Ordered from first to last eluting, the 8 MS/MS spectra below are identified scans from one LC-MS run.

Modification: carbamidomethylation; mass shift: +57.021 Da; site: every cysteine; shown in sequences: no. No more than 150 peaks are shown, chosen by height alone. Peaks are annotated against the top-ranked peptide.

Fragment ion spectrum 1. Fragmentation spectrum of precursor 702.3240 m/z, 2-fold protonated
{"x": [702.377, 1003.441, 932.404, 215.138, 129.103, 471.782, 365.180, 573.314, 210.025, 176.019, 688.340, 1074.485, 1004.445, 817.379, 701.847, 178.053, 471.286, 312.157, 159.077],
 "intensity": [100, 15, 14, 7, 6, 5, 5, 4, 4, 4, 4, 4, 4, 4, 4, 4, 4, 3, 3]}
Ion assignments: 159.077 -> int SA | 215.138 -> a2 | 312.157 -> b3-H2O | 573.314 -> y5 | 688.340 -> y6 | 817.379 -> y7 | 932.404 -> y8 | 1003.441 -> y9 | 1004.445 -> y9 M+1 | 1074.485 -> y10
Assignment: ELSAADEN[+0.9840]GNQVR
Chance of being right: 98%
Monoisotopic mass: 1402.6325 Da
Bond coverage: 6 of 12
Order not fixed by the main ion series: E1-S3, G9-R13

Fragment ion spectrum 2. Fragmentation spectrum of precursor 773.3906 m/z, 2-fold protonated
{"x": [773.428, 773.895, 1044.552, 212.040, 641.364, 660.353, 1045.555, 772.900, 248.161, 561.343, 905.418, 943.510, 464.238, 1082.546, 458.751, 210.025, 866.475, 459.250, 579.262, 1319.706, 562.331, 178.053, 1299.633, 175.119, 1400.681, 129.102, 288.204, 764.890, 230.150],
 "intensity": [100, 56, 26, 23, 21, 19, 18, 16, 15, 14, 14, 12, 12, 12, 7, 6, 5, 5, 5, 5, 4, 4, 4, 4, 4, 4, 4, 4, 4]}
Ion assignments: 129.102 -> y1-H2O | 230.150 -> y2-H2O | 248.161 -> y2 | 464.238 -> y4 | 579.262 -> y5 | 641.364 -> b5 | 866.475 -> b7 | 905.418 -> y8 | 1082.546 -> b9
Assignment: LREEIPQTN[+0.9840]SETK
Chance of being right: 90%
Monoisotopic mass: 1544.7682 Da
Bond coverage: 5 of 12
Order not fixed by the main ion series: L1-I5, P6-Q7, S10-E11, T12-K13

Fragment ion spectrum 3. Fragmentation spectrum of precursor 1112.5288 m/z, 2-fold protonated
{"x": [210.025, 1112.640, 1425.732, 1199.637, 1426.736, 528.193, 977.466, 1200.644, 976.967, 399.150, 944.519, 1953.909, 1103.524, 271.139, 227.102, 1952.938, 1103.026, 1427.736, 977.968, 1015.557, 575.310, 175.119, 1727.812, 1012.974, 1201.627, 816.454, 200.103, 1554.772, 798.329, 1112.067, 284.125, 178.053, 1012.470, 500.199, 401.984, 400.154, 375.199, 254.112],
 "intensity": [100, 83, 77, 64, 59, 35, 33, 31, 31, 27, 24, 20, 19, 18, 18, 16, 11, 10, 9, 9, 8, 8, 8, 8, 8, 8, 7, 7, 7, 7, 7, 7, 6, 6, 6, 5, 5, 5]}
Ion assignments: 175.119 -> y1 | 200.103 -> b2 | 227.102 -> int PE | 254.112 -> b3-NH3 | 271.139 -> b3 | 284.125 -> int PEG | 375.199 -> y3 | 399.150 -> int PEGD | 400.154 -> int PEGD M+1 | 528.193 -> int PEGDE | 575.310 -> y5 | 798.329 -> b8 | 816.454 -> y8 | 944.519 -> y10 | 976.967 -> y20²⁺ | 977.466 -> y20²⁺ M+1 | 977.968 -> y20²⁺ M+2 | 1012.470 -> y21²⁺ | 1012.974 -> y21²⁺ M+1 | 1015.557 -> y11 | 1103.026 -> parent-H2O²⁺ | 1103.524 -> parent-NH3²⁺ | 1199.637 -> y13 | 1200.644 -> y13 M+1 | 1425.732 -> y15 | 1426.736 -> y15 M+1 | 1427.736 -> y15 M+2 | 1554.772 -> y16 | 1952.938 -> y20
Assignment: QAAPEGDEPEPSAGAAGLSLAER isolated at M+1
Chance of being right: 99%
Monoisotopic mass: 2222.0451 Da
Bond coverage: 11 of 22
Order not fixed by the main ion series: Q1-A2, P4-D7, P9-E10, P11-S12, G14-A15, A16-L18, S19-L20, A21-E22

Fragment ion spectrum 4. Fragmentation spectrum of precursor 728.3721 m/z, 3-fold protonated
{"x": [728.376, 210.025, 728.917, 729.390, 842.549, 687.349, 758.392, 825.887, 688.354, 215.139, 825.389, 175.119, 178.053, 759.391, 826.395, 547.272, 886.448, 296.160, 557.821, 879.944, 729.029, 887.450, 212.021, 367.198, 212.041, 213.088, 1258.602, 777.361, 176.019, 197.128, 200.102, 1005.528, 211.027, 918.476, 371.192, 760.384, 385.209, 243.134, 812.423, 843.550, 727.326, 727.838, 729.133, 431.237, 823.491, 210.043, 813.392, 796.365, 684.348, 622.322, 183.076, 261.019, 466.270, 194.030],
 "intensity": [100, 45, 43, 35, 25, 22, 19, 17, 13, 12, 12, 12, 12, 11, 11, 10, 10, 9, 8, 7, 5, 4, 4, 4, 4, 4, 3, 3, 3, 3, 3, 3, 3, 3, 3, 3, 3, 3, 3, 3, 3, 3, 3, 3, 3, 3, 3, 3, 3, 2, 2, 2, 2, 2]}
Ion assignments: 175.119 -> y1 | 200.102 -> int AGA | 215.139 -> a2 | 243.134 -> b2 | 296.160 -> b3-H2O | 367.198 -> b4-H2O | 371.192 -> int AAVE | 385.209 -> b4 | 431.237 -> y3 | 466.270 -> b5-H2O | 684.348 -> b7 | 687.349 -> y6 | 688.354 -> y6 M+1 | 758.392 -> y7 | 759.391 -> y7 M+1 | 812.423 -> b8 | 886.448 -> y8 | 887.450 -> y8 M+1
Assignment: EIAAVEAQLADNAQAGAQQQR isolated at M+1
Chance of being right: 85%
Monoisotopic mass: 2181.0774 Da
Bond coverage: 9 of 20
Order not fixed by the main ion series: E1-I2, V5-A7, L9-A13, G16-Q18

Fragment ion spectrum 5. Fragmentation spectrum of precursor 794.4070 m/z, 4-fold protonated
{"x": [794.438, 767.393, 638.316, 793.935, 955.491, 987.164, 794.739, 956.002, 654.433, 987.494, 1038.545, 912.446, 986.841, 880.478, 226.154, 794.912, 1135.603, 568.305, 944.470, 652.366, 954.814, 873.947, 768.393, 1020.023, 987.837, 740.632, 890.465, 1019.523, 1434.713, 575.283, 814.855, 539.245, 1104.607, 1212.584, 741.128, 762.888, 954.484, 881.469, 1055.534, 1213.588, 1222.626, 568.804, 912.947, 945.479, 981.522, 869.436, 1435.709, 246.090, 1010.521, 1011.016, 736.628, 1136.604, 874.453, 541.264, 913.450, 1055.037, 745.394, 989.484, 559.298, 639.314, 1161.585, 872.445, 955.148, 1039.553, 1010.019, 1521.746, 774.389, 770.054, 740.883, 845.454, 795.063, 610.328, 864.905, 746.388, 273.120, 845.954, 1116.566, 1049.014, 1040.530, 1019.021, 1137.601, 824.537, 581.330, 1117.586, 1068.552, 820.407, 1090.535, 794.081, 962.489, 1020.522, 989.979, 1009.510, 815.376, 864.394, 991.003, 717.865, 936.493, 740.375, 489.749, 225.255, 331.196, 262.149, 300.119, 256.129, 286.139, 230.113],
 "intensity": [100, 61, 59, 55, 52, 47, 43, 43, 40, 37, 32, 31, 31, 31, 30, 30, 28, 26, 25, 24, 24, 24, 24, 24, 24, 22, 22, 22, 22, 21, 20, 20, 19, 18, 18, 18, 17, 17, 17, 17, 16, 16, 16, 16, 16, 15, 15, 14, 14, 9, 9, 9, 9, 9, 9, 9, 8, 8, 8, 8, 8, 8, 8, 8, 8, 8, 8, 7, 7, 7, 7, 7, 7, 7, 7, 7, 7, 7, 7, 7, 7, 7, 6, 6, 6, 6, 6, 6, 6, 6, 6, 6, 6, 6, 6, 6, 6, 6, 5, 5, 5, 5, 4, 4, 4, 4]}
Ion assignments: 256.129 -> int PAS | 286.139 -> int GEV | 300.119 -> int SPD | 539.245 -> int PPASGE | 541.264 -> int PASGEV | 559.298 -> y11-H2O²⁺ | 568.305 -> y11²⁺ | 568.804 -> y11²⁺ M+1 | 575.283 -> int PKDYA | 581.330 -> y5 | 652.366 -> y6 | 717.865 -> y14²⁺ | 740.375 -> y29⁴⁺ | 740.632 -> y29⁴⁺ M+1 | 740.883 -> y29⁴⁺ M+2 | 741.128 -> y29⁴⁺ M+3 | 767.393 -> y7 | 768.393 -> y7 M+1 | 774.389 -> y22³⁺ | 869.436 -> y25³⁺ | 873.947 -> y17²⁺ | 874.453 -> y17²⁺ M+1 | 880.478 -> y8 | 954.484 -> y28³⁺ | 954.814 -> y28³⁺ M+1 | 955.148 -> y28³⁺ M+2 | 981.522 -> y9 | 986.841 -> y29³⁺ | 991.003 -> y19²⁺ | 1009.510 -> b30³⁺ | 1010.521 -> b20-H2O²⁺ | 1011.016 -> b20-H2O²⁺ M+1 | 1019.523 -> b20²⁺ | 1020.023 -> b20²⁺ M+1 | 1020.522 -> b20²⁺ M+2 | 1038.545 -> y10 | 1039.553 -> y10 M+1 | 1117.586 -> y11-H2O | 1135.603 -> y11 | 1136.604 -> y11 M+1 | 1137.601 -> y11 M+2 | 1222.626 -> y12 | 1434.713 -> y14 | 1435.709 -> y14 M+1 | 1521.746 -> y15
Assignment: LTPPASGEVPKDYAPKSPDSPGTLDATYGLK isolated at M+2
Chance of being right: 99%
Monoisotopic mass: 3171.5976 Da
Bond coverage: 17 of 30
Order not fixed by the main ion series: L1-T2, P4-S6, G7-V9, P10-D12, Y13-A14, P15-K16, P18-D19, T27-L30

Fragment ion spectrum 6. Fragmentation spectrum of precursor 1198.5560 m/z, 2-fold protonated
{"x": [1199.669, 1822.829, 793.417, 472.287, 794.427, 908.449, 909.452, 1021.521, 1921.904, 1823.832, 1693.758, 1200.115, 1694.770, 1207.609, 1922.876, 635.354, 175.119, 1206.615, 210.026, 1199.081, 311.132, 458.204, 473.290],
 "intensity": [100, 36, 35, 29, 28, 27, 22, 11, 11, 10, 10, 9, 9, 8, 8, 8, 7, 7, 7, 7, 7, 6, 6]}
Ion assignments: 175.119 -> y1 | 311.132 -> b4-H2O | 458.204 -> b5-H2O | 472.287 -> y4 | 473.290 -> y4 M+1 | 635.354 -> y5 | 793.417 -> y7 | 794.427 -> y7 M+1 | 908.449 -> y8 | 909.452 -> y8 M+1 | 1021.521 -> y9 | 1206.615 -> y11 | 1207.609 -> y11 M+1
Assignment: EGAAFVEDNEQNALN[+0.9840]GTYPLSR
Chance of being right: 90%
Monoisotopic mass: 2395.0928 Da
Bond coverage: 7 of 21
Order not fixed by the main ion series: E1-Q11, N12-A13, G16-T17, P19-S21

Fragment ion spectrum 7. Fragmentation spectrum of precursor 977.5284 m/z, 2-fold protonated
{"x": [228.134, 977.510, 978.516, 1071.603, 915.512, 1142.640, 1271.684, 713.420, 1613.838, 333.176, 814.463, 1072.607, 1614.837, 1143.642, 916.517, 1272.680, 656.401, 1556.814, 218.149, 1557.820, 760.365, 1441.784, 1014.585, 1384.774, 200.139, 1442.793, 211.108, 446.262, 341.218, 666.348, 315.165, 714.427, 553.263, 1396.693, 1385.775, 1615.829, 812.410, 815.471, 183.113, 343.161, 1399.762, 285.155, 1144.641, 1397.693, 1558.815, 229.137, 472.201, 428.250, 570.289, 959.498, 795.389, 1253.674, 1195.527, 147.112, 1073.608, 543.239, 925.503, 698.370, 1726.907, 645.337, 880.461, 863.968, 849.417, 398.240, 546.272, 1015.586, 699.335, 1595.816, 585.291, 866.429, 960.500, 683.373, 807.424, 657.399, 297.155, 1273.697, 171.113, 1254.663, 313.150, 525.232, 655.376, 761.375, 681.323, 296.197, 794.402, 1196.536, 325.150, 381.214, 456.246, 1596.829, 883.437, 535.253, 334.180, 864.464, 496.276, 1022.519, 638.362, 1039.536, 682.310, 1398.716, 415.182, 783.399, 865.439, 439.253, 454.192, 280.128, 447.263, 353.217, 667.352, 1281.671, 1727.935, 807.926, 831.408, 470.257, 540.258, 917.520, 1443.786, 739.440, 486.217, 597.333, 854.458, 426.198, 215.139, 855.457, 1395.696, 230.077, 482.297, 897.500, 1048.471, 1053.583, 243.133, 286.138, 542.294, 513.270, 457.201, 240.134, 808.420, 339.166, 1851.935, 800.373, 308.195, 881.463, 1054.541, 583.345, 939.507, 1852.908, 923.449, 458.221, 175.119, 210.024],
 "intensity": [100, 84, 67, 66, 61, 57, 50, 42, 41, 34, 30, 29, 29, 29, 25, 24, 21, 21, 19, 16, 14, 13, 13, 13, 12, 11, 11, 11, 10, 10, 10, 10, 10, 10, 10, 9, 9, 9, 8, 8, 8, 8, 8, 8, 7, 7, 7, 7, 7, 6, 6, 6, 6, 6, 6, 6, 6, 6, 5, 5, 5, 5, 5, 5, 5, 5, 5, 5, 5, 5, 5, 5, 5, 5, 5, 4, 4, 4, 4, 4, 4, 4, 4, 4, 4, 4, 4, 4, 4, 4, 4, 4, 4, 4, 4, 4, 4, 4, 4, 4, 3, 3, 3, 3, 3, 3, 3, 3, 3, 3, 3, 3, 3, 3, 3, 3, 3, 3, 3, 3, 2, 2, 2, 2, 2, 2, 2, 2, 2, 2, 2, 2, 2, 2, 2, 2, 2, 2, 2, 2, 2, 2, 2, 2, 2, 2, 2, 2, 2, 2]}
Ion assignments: 147.112 -> y1 | 171.113 -> int IG | 200.139 -> a2 | 211.108 -> b2-NH3 | 215.139 -> int LE-CO | 218.149 -> y2 | 228.134 -> b2 | 229.137 -> b2 M+1 | 230.077 -> int GN[+0.9840]G | 243.133 -> int LE | 285.155 -> int NIG | 286.138 -> int IGN[+0.9840] | 315.165 -> y3-H2O | 333.176 -> y3 | 334.180 -> y3 M+1 | 341.218 -> b3 | 343.161 -> int IGN[+0.9840]G | 381.214 -> b4-NH3 | 398.240 -> b4 | 415.182 -> int N[+0.9840]GLE | 428.250 -> y4-H2O | 439.253 -> int PLID | 446.262 -> y4 | 447.263 -> y4 M+1 | 513.270 -> b5 | 542.294 -> a6 | 553.263 -> b6-NH3 | 570.289 -> b6 | 655.376 -> a7 | 656.401 -> y6 | 657.399 -> y6 M+1 | 666.348 -> b7-NH3 | 667.352 -> b7-NH3 M+1 | 683.373 -> b7 | 713.420 -> y7 | 714.427 -> y7 M+1 | 794.402 -> b8-H2O | 795.389 -> b8-NH3 | 807.424 -> y17²⁺ | 807.926 -> y17²⁺ M+1 | 812.410 -> b8 | 814.463 -> y8 | 815.471 -> y8 M+1 | 863.968 -> y18²⁺ | 864.464 -> y18²⁺ M+1 | 865.439 -> b9-H2O | 866.429 -> b9-NH3 | 897.500 -> y9-H2O | 915.512 -> y9 | 916.517 -> y9 M+1 | 917.520 -> y9 M+2 | 923.449 -> b10-NH3 | 1014.585 -> y10 | 1015.586 -> y10 M+1 | 1022.519 -> b11-NH3 | 1039.536 -> b11 | 1053.583 -> y11-H2O | 1071.603 -> y11 | 1072.607 -> y11 M+1 | 1073.608 -> y11 M+2 | 1142.640 -> y12 | 1143.642 -> y12 M+1 | 1144.641 -> y12 M+2 | 1253.674 -> y13-H2O | 1271.684 -> y13 | 1272.680 -> y13 M+1 | 1384.774 -> y14 | 1385.775 -> y14 M+1 | 1395.696 -> b15 | 1441.784 -> y15 | 1442.793 -> y15 M+1 | 1443.786 -> y15 M+2 | 1556.814 -> y16 | 1557.820 -> y16 M+1 | 1558.815 -> y16 M+2 | 1595.816 -> y17-H2O | 1596.829 -> y17-H2O M+1 | 1613.838 -> y17 | 1614.837 -> y17 M+1 | 1615.829 -> y17 M+2 | 1726.907 -> y18
Assignment: LNIGN[+0.9840]GLEAGVTTGPLIDAK
Chance of being right: 99%
Monoisotopic mass: 1953.0419 Da
Bond coverage: 18 of 19
Order not fixed by the main ion series: L1-N2

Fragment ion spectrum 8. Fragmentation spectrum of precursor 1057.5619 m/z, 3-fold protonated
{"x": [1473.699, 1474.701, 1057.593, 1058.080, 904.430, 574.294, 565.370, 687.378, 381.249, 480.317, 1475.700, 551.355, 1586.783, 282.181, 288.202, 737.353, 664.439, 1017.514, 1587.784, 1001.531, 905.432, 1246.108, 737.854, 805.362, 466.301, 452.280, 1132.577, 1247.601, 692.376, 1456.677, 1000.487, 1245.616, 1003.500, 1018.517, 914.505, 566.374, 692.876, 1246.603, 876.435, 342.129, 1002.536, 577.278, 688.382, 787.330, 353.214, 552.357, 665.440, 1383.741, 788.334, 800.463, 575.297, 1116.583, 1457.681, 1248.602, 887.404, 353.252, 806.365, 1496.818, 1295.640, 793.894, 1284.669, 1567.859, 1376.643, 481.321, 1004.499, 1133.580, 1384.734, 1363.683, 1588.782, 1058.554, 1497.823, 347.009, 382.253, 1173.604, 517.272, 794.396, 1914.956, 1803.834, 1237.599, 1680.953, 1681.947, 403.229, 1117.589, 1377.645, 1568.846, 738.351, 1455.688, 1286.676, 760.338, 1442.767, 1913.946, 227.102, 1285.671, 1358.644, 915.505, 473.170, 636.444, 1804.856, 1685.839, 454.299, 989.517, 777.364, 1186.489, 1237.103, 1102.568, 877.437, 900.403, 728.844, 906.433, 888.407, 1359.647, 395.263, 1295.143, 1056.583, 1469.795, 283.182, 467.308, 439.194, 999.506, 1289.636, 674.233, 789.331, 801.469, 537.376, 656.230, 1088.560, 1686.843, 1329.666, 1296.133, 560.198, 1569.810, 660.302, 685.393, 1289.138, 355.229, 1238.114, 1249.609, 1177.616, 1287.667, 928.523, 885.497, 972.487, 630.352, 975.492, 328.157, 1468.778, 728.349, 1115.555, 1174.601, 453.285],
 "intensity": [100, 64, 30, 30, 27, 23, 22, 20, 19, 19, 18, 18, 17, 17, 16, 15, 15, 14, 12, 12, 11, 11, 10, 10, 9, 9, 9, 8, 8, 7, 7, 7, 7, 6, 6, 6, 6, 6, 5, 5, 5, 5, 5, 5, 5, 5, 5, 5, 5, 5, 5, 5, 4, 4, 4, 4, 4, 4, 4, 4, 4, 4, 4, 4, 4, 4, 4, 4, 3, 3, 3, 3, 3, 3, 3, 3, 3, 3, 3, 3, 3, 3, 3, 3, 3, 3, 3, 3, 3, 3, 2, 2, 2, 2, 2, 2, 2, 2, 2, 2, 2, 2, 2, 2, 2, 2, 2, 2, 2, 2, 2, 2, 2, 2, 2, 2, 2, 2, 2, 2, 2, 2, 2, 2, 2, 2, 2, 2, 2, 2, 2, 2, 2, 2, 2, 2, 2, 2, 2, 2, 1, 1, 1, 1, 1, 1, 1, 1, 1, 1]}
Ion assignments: 227.102 -> int PE | 282.181 -> b3 | 283.182 -> b3 M+1 | 288.202 -> y2 | 342.129 -> int PED | 381.249 -> int PIAV | 382.253 -> int PIAV M+1 | 395.263 -> b4 | 403.229 -> y3 | 466.301 -> b5 | 467.308 -> b5 M+1 | 473.170 -> int PEDM | 480.317 -> int PIAVV | 481.321 -> int PIAVV M+1 | 517.272 -> y4 | 537.376 -> a6 | 560.198 -> int PEDMS | 565.370 -> b6 | 566.374 -> b6 M+1 | 574.294 -> y5 | 575.297 -> y5 M+1 | 636.444 -> a7 | 664.439 -> b7 | 665.440 -> b7 M+1 | 687.378 -> y6 | 688.382 -> y6 M+1 | 728.349 -> y13-H2O²⁺ | 728.844 -> y13-NH3²⁺ | 737.353 -> y13²⁺ | 737.854 -> y13²⁺ M+1 | 738.351 -> y13²⁺ M+2 | 793.894 -> y14²⁺ | 794.396 -> y14²⁺ M+1 | 800.463 -> y7 | 801.469 -> y7 M+1 | 914.505 -> y8 | 915.505 -> y8 M+1 | 1001.531 -> y9 | 1002.536 -> y9 M+1 | 1115.555 -> y10-NH3 | 1132.577 -> y10 | 1133.580 -> y10 M+1 | 1247.601 -> y11 | 1248.602 -> y11 M+1 | 1249.609 -> y11 M+2 | 1358.644 -> y12-H2O | 1359.647 -> y12-H2O M+1 | 1376.643 -> y12 | 1377.645 -> y12 M+1 | 1455.688 -> y13-H2O | 1456.677 -> y13-NH3 | 1457.681 -> y13-NH3 M+1 | 1473.699 -> y13 | 1474.701 -> y13 M+1 | 1475.700 -> y13 M+2 | 1586.783 -> y14 | 1587.784 -> y14 M+1 | 1588.782 -> y14 M+2 | 1685.839 -> y15 | 1686.843 -> y15 M+1 | 1913.946 -> y18 | 1914.956 -> y18 M+1
Assignment: AIPIAVVP[+15.9949]FGFQGGNVLPEDMSNIIGNDLR isolated at M+1
Chance of being right: 90%
Monoisotopic mass: 3168.6278 Da
Bond coverage: 20 of 29
Order not fixed by the main ion series: A1-P3, P8-Q12, G13-N15, L29-R30

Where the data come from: The origin of the sample is Pseudomonas aeruginosa PAO1. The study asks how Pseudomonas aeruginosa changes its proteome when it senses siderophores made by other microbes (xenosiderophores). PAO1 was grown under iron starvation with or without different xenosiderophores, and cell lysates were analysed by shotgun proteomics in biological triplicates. Recorded for this sample: strain: PAO1; material: cell lysate; medium: iron-starvation medium. Protease for the digest: trypsin. Spectrometer: Q Exactive.